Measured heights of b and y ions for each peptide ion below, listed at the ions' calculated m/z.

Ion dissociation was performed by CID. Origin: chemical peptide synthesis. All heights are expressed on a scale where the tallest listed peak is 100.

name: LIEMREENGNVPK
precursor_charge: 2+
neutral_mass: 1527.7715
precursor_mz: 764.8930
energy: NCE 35
mz_array: [1382.673, 1302.611, 1285.620, 1186.552, 1173.568, 1072.509, 1042.528, 1015.488, 901.445, 886.427, 772.402, 757.384, 708.351, 691.840, 651.809, 643.360, 643.314, 628.341, 593.780, 587.288, 521.767, 514.298, 508.247, 487.258, 457.277, 451.226, 379.196, 356.218, 343.234, 244.166, 227.175]
intensity_array: [1, 2, 100, 14, 1, 2, 2, 4, 10, 2, 2, 5, 2, 2, 5, 12, 12, 6, 6, 26, 2, 3, 1, 1, 1, 1, 1, 1, 2, 21, 2]
assignment: ["b12", "y11", "b11", "b10", "y10", "b9", "y9", "b8", "b7", "y8", "b6", "y7", "y12^2", "b12^2", "y11^2", "b5", "b11^2", "y6", "b10^2", "y10^2", "y9^2", "y5", "b8^2", "b4", "y4", "b7^2", "y7^2", "b3", "y3", "y2", "b2"]

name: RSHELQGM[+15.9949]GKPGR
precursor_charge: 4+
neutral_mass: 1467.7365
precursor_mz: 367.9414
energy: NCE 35
mz_array: [1012.463, 846.425, 808.406, 751.385, 718.366, 661.345, 656.825, 647.820, 623.326, 613.309, 544.779, 514.310, 510.242, 506.735, 480.258, 478.224, 457.288, 432.216, 423.716, 413.208, 409.208, 404.707, 381.199, 376.196, 363.522, 359.687, 338.159, 331.176, 329.193, 320.508, 312.167, 282.813, 270.140, 257.658, 255.625, 251.133, 244.140, 240.127, 232.140, 229.148, 221.120, 208.447, 191.103, 175.119, 172.108, 165.100, 153.101, 116.574]
intensity_array: [1, 1, 1, 3, 3, 1, 1, 1, 6, 1, 13, 4, 25, 20, 46, 17, 3, 6, 29, 3, 11, 15, 57, 10, 5, 84, 7, 8, 100, 9, 32, 3, 1, 3, 48, 1, 7, 1, 4, 2, 1, 1, 14, 8, 1, 9, 1, 1]
assignment: ["b9", "y8", "b7", "b6", "y7", "y6", "y12^2", "b12^2", "b5", "y11^2", "y10^2", "y5", "b4", "b9^2", "y9^2", "b8^2", "y4", "b12^3", "y8^2", "b11^3", "y11^3", "b7^2", "b3", "b6^2", "y10^3", "y7^2", "b9^3", "y6^2", "y3", "y9^3", "b5^2", "y8^3", "b7^3", "y5^2", "b4^2", "b6^3", "b2", "y7^3", "y2", "y4^2", "y6^3", "b5^3", "b3^2", "y1", "y5^3", "y3^2", "y4^3", "y2^2"]

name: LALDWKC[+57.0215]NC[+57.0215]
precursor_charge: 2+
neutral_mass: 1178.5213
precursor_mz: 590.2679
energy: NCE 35
mz_array: [1066.444, 1001.487, 995.407, 887.444, 882.323, 767.296, 727.414, 599.319, 581.217, 533.726, 501.247, 498.207, 453.122, 444.226, 441.665, 413.239, 384.152, 364.211, 298.213, 293.091, 185.128, 179.048]
intensity_array: [1, 10, 33, 4, 31, 26, 1, 4, 98, 6, 2, 100, 5, 2, 1, 12, 3, 40, 7, 3, 10, 3]
assignment: ["y8", "b8", "y7", "b7", "y6", "y5", "b6", "b5", "y4", "y8^2", "b8^2", "y7^2", "y3", "b7^2", "y6^2", "b4", "y5^2", "b6^2", "b3", "y2", "b2", "y1"]

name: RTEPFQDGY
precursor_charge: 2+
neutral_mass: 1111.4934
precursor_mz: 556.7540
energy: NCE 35
mz_array: [931.427, 874.405, 855.352, 759.378, 726.309, 631.320, 629.257, 484.251, 482.188, 466.217, 437.706, 387.199, 380.193, 354.130, 316.164, 258.156, 239.103, 182.081]
intensity_array: [50, 35, 4, 98, 77, 42, 2, 5, 23, 31, 3, 100, 6, 44, 2, 6, 17, 24]
assignment: ["b8", "b7", "y7", "b6", "y6", "b5", "y5", "b4", "y4", "b8^2", "b7^2", "b3", "b6^2", "y3", "b5^2", "b2", "y2", "y1"]

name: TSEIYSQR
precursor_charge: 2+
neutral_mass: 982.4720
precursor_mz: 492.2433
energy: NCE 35
mz_array: [882.432, 809.368, 795.400, 681.309, 666.357, 594.277, 553.273, 441.719, 431.214, 398.203, 390.210, 333.682, 318.130, 303.178, 277.140, 189.087, 175.119]
intensity_array: [2, 3, 58, 2, 48, 16, 100, 6, 42, 12, 42, 1, 25, 7, 3, 17, 3]
assignment: ["y7", "b7", "y6", "b6", "y5", "b5", "y4", "y7^2", "b4", "y6^2", "y3", "y5^2", "b3", "y2", "y4^2", "b2", "y1"]

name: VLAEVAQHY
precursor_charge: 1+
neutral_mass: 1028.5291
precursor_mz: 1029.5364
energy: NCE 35
mz_array: [930.468, 848.462, 817.384, 746.347, 711.404, 617.304, 583.345, 518.236, 512.308, 447.199, 413.239, 319.140]
intensity_array: [2, 100, 15, 7, 18, 16, 11, 16, 7, 4, 5, 9]
assignment: ["y8", "b8", "y7", "y6", "b7", "y5", "b6", "y4", "b5", "y3", "b4", "y2"]

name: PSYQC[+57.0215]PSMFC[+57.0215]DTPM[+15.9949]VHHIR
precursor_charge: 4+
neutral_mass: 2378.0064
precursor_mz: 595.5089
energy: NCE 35
mz_array: [1121.552, 1102.955, 1098.438, 1016.436, 1006.525, 977.883, 952.407, 951.370, 905.477, 872.392, 823.865, 820.329, 808.425, 780.349, 761.325, 735.639, 733.297, 732.315, 714.829, 697.944, 677.960, 661.389, 641.295, 636.245, 635.274, 581.930, 562.321, 561.280, 549.579, 520.569, 503.766, 476.889, 476.214, 453.242, 427.866, 425.262, 404.716, 374.522, 348.155, 336.180, 331.198, 302.497, 288.203, 270.146, 221.135, 213.135, 188.112, 185.092, 175.119]
intensity_array: [1, 1, 5, 2, 3, 1, 18, 30, 2, 8, 9, 22, 4, 41, 8, 15, 5, 5, 100, 6, 4, 7, 91, 33, 24, 27, 19, 70, 19, 35, 21, 70, 25, 18, 22, 6, 3, 2, 3, 3, 3, 4, 4, 2, 1, 4, 1, 3, 5]
assignment: ["y9", "b18^2", "b9", "y16^2", "y8", "b16^2", "y15^2", "b8", "y7", "y14^2", "y13^2", "b7", "y6", "y12^2", "y18^3", "b18^3", "b6", "y17^3", "y11^2", "b17^3", "y16^3", "y5", "y10^2", "b5", "y15^3", "y14^3", "y4", "y9^2", "y13^3", "y12^3", "y8^2", "y11^3", "b4", "y7^2", "y10^3", "y3", "y6^2", "y9^3", "b3", "y8^3", "y5^2", "y7^3", "y2", "y6^3", "y5^3", "y3^2", "y4^3", "b2", "y1"]

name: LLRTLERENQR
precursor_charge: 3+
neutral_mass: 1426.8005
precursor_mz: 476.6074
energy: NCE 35
mz_array: [1125.637, 1011.595, 944.491, 882.552, 831.407, 726.451, 702.364, 627.352, 601.323, 597.408, 563.322, 546.263, 523.273, 506.301, 484.324, 472.749, 441.780, 417.220, 416.207, 383.277, 363.729, 351.686, 303.178, 299.208, 273.635, 242.666, 227.175, 209.114, 192.142, 175.119, 152.092]
intensity_array: [1, 1, 1, 1, 1, 46, 1, 82, 4, 16, 47, 41, 43, 24, 7, 2, 23, 38, 4, 16, 6, 100, 10, 1, 2, 1, 9, 2, 1, 19, 1]
assignment: ["b9", "b8", "y7", "b7", "y6", "b6", "y5", "b10^2", "y9^2", "b5", "b9^2", "y4", "y8^2", "b8^2", "b4", "y7^2", "b7^2", "y3", "y6^2", "b3", "b6^2", "y5^2", "y2", "b5^2", "y4^2", "b4^2", "b2", "y3^2", "b3^2", "y1", "y2^2"]

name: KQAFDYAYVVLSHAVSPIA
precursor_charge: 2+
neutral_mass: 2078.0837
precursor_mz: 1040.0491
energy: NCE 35
mz_array: [1950.996, 1876.959, 1822.937, 1779.906, 1751.900, 1692.874, 1604.832, 1593.806, 1522.769, 1489.805, 1385.710, 1326.742, 1298.678, 1255.704, 1185.594, 1092.641, 1086.526, 995.525, 993.573, 987.457, 938.983, 911.972, 894.504, 890.457, 876.454, 846.941, 824.394, 797.407, 781.420, 761.888, 753.357, 745.406, 694.388, 693.359, 628.356, 593.301, 590.293, 557.329, 497.290, 486.292, 475.266, 387.224, 328.198, 300.192]
intensity_array: [1, 1, 7, 22, 4, 35, 4, 8, 10, 19, 12, 9, 27, 14, 33, 15, 29, 100, 27, 16, 17, 3, 22, 79, 7, 71, 14, 30, 22, 6, 17, 2, 16, 2, 1, 1, 13, 3, 2, 1, 3, 14, 1, 5]
assignment: ["y18", "b17", "y17", "b16", "y16", "b15", "y15", "b14", "b13", "y14", "b12", "y13", "b11", "y12", "b10", "y11", "b9", "b18^2", "y10", "b8", "b17^2", "y17^2", "y9", "b16^2", "y16^2", "b15^2", "b7", "b14^2", "y8", "b13^2", "b6", "y14^2", "y7", "b12^2", "y12^2", "b10^2", "b5", "y6", "y10^2", "y5", "b4", "y4", "b3", "y3"]

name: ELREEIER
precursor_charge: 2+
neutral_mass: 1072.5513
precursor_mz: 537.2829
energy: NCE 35
mz_array: [944.516, 899.447, 831.432, 770.404, 675.331, 657.320, 546.288, 472.762, 450.227, 417.246, 416.220, 399.235, 385.706, 338.169, 329.164, 304.162, 243.134, 175.119]
intensity_array: [1, 16, 1, 8, 8, 11, 5, 100, 1, 12, 2, 3, 1, 1, 1, 3, 1, 9]
assignment: ["y7", "b7", "y6", "b6", "y5", "b5", "y4", "y7^2", "b7^2", "y3", "y6^2", "b3", "b6^2", "y5^2", "b5^2", "y2", "b2", "y1"]